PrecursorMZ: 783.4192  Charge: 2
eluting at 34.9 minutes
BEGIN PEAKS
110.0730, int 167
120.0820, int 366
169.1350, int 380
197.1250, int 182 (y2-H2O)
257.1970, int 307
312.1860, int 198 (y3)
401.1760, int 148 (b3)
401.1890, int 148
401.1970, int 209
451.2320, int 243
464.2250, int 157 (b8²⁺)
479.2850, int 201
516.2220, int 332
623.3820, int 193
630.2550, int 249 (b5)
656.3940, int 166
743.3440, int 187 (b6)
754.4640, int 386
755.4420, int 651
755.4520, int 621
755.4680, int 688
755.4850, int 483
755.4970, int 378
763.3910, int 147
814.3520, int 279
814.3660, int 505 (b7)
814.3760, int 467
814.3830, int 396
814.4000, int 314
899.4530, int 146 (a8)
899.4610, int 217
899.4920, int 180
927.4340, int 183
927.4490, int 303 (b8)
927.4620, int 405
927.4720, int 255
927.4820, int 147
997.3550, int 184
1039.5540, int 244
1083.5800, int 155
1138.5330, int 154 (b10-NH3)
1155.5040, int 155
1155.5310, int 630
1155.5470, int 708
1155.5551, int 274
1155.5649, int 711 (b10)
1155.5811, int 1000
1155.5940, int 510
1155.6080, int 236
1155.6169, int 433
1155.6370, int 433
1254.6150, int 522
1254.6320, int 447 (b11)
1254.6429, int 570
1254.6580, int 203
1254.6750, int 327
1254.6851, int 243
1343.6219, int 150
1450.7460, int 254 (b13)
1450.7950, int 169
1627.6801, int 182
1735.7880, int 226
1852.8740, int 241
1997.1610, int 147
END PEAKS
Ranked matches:
1. REDDNIAIIDVPVP, 0.99
Modified residues: none
Molecular formula: C68H112N18O24
Theoretical neutral mass: 1564.8097 Da
Precursor error: +9.0 ppm
Matched intensity: 18%
Backbone bonds with an ion: 8 of 13
Species: Homo sapiens
Measured neutral mass: 1564.824 Da

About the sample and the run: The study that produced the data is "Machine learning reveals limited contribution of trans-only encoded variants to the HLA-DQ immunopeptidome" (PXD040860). Material from Homo sapiens was analysed. The sample: run type: fraction series; strain: IHW09063; material: HLA-homozygous B lymphoblastoid cells; medium: RPMI with 15% fetal bovine serum and sodium pyruvate; extract: HLA-DQ-bound peptides (SPVL3 antibody affinity eluate); fraction: RP-HPLC fraction 25. These peptides were analyzed without prior protease digestion. Instrument = TripleTOF 5600.